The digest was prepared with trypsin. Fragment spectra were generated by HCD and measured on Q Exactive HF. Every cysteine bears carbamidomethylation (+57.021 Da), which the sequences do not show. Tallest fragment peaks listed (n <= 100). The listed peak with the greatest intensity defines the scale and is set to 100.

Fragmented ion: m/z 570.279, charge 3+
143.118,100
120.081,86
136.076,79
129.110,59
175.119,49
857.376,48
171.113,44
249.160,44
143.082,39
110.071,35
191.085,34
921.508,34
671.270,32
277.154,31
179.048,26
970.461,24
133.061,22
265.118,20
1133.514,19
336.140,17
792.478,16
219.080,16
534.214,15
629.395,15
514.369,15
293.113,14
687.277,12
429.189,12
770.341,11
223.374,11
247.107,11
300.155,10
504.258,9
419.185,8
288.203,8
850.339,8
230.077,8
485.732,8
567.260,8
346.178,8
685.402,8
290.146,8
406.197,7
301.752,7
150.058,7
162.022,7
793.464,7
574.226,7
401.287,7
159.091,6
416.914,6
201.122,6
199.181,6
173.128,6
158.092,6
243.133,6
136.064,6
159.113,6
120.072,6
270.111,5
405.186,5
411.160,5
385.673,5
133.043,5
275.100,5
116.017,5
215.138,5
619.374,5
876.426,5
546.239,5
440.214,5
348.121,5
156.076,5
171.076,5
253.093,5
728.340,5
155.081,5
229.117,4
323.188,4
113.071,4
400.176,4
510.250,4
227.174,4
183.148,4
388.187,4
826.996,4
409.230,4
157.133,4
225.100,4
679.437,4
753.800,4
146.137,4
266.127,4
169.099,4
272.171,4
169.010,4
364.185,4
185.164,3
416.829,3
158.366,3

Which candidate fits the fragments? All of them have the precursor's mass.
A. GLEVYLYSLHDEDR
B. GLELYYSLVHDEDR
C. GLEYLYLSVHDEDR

C, which is GLEYLYLSVHDEDR.

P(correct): 0.99
Interpreted peaks:
* 175.119 = y1
* 290.146 = y2
* 419.185 = y3
* 534.214 = y4
* 671.270 = y5
* 336.140 = y5^2+
* 770.341 = y6
* 385.673 = y6^2+
* 857.376 = y7
* 429.189 = y7^2+
* 970.461 = y8
* 485.732 = y8^2+
* 1133.514 = y9
* 567.260 = y9^2+
* 171.113 = b2
* 300.155 = b3
* 158.092 = y1-NH3
* 143.118 = a2
* 364.185 = int(YLS)
* 388.187 = int(LEY-H2O)
* 406.197 = int(LEY)
* 440.214 = int(YLY)
* 110.071 = imm. H
* 136.076 = imm. Y